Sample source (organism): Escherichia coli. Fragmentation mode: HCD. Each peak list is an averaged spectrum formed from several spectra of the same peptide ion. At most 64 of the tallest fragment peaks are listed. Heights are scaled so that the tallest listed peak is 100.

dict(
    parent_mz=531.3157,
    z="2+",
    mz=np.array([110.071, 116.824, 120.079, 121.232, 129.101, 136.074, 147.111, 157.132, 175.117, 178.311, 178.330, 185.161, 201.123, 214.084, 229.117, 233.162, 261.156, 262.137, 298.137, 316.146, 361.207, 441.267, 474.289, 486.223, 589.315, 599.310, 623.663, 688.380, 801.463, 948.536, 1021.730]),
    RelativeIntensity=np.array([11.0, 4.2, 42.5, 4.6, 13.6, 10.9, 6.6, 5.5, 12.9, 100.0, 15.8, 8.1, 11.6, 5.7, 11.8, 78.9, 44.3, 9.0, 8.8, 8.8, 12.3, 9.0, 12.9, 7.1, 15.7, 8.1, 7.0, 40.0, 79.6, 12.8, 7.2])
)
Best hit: LFLVDLVDK
Certainty: 0.99
Modifications: none
Formula: C51H84N10O14
Calculated mass: 1060.6168 Da
Share of listed intensity explained: 64%
Backbone bonds with an ion: 8 of 8
Protein's organism: Escherichia coli
Residues whose order the peaks leave open: none
Peak labels: {"imm. F": 120.079, "y1-18": 129.101, "y1": 147.111, "internal DL-28": 201.123, "internal DL": 229.117, "a2": 233.162, "b2": 261.156, "y2": 262.137, "y3": 361.207, "internal LVDL": 441.267, "y4": 474.289, "y5": 589.315, "y6": 688.380, "y7": 801.463, "y8": 948.536}